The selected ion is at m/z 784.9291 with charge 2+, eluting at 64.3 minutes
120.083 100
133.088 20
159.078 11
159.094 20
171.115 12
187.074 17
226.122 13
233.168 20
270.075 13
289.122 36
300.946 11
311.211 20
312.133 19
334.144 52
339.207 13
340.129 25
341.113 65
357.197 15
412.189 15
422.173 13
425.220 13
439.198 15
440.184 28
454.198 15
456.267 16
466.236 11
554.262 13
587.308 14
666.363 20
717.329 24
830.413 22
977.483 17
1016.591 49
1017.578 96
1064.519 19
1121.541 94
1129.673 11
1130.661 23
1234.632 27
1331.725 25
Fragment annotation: y(9) 1016.591, y(10) +L 1129.673, b(3) +N[Ammonia-loss]DG 270.075, b(4) +A 341.113, b(5) +V 440.184, b(5)-H2O 422.173, a(5) 412.189, imm(F) 120.083
Matches:
1) N[Ammonia-loss]DGAVLPILDLNGFK (40%)
2) none of these (60%)
Neutral mass: 1567.844 Da

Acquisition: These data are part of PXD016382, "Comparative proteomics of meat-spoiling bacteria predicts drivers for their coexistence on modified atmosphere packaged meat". Experimental condition: material: bacterial cells; medium: meat simulation medium; time: exponential growth phase. Protein cleavage by trypsin. Spectra from Q Exactive HF-X, fragmentation method HCD.